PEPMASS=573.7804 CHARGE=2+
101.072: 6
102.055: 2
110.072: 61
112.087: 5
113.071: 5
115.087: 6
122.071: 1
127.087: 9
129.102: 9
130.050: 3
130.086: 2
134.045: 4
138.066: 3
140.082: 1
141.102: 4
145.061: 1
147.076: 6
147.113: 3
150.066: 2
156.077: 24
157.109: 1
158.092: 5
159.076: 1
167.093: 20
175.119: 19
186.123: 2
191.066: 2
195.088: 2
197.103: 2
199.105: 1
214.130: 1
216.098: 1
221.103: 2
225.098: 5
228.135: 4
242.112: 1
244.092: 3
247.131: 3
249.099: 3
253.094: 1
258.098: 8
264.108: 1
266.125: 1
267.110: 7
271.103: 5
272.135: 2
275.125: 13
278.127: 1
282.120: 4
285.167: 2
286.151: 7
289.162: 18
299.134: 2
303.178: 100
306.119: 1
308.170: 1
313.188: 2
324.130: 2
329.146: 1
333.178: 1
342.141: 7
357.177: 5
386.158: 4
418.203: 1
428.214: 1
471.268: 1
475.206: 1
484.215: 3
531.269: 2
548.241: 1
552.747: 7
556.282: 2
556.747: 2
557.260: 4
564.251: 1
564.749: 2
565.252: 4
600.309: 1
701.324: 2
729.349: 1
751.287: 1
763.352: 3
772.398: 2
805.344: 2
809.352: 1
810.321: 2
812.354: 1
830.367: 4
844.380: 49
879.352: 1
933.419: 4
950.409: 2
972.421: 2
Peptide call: [+57.0215]-RKEEEDQR (confidence 0.80)
Assignments: y1+ at 175.119; y2+ at 303.178; y3+ at 418.203; y6+ at 805.344; y7+ at 933.419; b1+ at 214.130; b3+ at 471.268; b4+ at 600.309; b5+ at 729.349; b6+ at 844.380; y1-H2O+ at 157.109; y1-NH3+ at 158.092; y2-H2O+ at 285.167; y2-NH3+ at 286.151; Imm-Q at 101.072; Imm-E at 102.055; Imm-R-NH3 at 112.087

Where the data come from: organism=Homo sapiens. Digest: trypsin. Spectra were recorded on Q Exactive using HCD fragmentation.